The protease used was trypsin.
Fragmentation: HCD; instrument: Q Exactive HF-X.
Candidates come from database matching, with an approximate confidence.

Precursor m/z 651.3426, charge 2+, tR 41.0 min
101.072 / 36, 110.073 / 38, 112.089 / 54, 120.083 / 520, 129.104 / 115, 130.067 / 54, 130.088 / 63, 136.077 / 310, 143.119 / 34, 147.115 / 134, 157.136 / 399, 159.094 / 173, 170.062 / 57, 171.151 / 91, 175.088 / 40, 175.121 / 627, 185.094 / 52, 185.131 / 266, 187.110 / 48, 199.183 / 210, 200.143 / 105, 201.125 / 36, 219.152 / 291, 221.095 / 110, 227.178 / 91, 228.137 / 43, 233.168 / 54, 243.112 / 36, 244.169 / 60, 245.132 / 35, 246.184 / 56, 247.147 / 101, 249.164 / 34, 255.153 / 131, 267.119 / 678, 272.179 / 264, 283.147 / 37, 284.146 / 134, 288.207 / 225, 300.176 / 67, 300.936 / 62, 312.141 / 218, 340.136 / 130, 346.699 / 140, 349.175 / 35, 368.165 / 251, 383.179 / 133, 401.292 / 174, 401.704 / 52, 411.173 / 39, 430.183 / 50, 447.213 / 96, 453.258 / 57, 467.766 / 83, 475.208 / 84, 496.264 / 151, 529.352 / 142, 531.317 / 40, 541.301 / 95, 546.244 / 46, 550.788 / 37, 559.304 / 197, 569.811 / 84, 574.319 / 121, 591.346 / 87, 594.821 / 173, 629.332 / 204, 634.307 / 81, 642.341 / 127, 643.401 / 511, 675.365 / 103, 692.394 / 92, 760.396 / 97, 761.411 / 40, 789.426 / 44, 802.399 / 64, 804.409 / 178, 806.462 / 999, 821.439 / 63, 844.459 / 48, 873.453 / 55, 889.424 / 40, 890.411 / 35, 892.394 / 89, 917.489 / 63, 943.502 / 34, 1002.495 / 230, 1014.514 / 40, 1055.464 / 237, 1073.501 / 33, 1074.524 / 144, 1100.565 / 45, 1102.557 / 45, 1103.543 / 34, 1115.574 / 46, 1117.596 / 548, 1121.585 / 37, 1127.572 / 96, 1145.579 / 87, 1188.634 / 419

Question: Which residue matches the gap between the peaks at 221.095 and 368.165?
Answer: The residue mass of phenylalanine (F) is 147.068, which matches the gap of 147.070.

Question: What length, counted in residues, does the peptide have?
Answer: A total of 10 residues.

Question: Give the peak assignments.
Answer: 175.121 [y1+ +R]; 591.346 [y4+ +PYR]; 692.394 [y5+ +T]; 346.699 [y5++]; 821.439 [y6+ +E]; 467.766 [y7++ +I]; 541.301 [y8++ +F]; 569.811 [y9++ +G]; 221.095 [b2+ +YG]; 368.165 [b3+ +F]; 1127.572 [b9+]; 574.319 [y4-NH3+]; 675.365 [y5-NH3+]; 804.409 [y6-NH3+]; 917.489 [y7-NH3+]; 1121.585 [y9-NH3+]; 642.341 [p-H2O++]; 112.089 [immonium R-NH3]; 120.083 [immonium F]; 136.077 [immonium Y]

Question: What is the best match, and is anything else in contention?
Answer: YGFIETPYRR
ID confidence: 90%
Lower-ranked matches: YGFLETPYRR - 5%
The I/L forms fit the peaks equally well.

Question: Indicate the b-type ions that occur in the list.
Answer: b2, b3 and b9.

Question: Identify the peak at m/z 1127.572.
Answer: The peak at m/z 1127.572 is the ion b9+, which here means the first 9 residues (YGFIETPYR), charge 1+.

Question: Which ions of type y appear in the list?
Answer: y1, y4, y5, y6, y7, y8 and y9.

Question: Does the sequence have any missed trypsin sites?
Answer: Missed after R9; count 1.